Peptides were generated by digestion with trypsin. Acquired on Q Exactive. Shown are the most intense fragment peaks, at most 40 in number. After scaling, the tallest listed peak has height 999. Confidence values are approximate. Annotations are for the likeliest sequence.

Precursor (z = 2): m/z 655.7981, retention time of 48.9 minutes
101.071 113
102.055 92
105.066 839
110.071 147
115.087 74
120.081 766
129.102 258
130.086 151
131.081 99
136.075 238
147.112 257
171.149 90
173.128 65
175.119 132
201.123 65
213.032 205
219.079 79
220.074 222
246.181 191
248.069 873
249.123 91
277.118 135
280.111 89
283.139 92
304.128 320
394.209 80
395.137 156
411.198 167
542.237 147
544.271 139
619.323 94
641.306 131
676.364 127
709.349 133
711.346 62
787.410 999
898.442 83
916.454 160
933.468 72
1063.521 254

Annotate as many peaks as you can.
147.112	y1 +K
246.181	y2 +V
619.323	y5 +NQM
787.410	y7 +PA
394.209	y7++
916.454	y8 +E
1063.521	y9 +F
248.069	b2 +SC[Carbamidomethyl]
395.137	b3 +F
129.102	y1-H2O
130.086	y1-NH3
898.442	y8-H2O
220.074	a2
249.123	internal FE-CO
277.118	internal FE
283.139	internal PAN
411.198	internal PANQ
542.237	internal PANQM
641.306	internal PANQMV
101.071	Imm-Q
102.055	Imm-E
120.081	Imm-F

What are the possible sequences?
SC[Carbamidomethyl]FEPANQMVK [0.99]

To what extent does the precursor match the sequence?
Computed m/z 655.7970, giving +1.6 ppm error.

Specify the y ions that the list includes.
y1, y2, y5, y7, y8 and y9.

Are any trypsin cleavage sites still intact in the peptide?
No missed cleavages.

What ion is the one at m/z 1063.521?
The peak at m/z 1063.521 belongs to y9, i.e. the last 9 residues (FEPANQMVK), charge 1+.